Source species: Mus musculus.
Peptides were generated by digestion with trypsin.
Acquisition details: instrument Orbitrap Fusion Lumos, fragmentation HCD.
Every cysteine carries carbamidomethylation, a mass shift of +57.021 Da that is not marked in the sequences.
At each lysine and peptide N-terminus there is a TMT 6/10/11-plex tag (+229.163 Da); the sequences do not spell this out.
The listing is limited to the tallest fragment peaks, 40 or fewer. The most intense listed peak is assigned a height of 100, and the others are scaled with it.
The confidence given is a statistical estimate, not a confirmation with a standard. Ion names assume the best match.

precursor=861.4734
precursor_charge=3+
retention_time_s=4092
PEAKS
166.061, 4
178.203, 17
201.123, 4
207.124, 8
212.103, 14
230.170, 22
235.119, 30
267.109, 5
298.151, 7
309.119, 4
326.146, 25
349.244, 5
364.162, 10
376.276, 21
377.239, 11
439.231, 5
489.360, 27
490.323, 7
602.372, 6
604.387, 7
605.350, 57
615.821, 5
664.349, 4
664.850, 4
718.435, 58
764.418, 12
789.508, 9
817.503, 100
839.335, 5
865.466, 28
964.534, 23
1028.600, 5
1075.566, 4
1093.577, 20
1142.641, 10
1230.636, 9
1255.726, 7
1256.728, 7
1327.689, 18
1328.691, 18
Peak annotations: 201.123 (int(VT)), 207.124 (int(PH-CO)), 212.103 (int(PN)), 230.170 (cleaved tag), 235.119 (int(PH)), 267.109 (int(HE)), 326.146 (int(PNN)), 349.244 (a1), 364.162 (int(PHE)), 376.276 (y1), 377.239 (b1), 439.231 (int(PNNL)), 489.360 (y2), 490.323 (b2), 604.387 (y3), 605.350 (b3), 615.821 (y8(2+)), 664.349 (y9(2+)), 664.850 (y9(2+) isotope), 718.435 (b4), 764.418 (y4), 789.508 (a5), 817.503 (b5), 865.466 (y5), 964.534 (y6), 1028.600 (b7), 1075.566 (y7-H2O), 1093.577 (y7), 1142.641 (b8), 1230.636 (y8), 1255.726 (b9), 1256.728 (b9 isotope), 1327.689 (y9), 1328.691 (y9 isotope)
Ranked matches:
1) FIDLVPNNLPHEVTCDIK (confidence 99%)
Modifications: only the fixed ones
Monoisotopic mass: 2581.3980 Da
Mass error: +0.1 ppm
Intensity explained: 93%
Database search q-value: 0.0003
Stretches of unproven order: P6-N7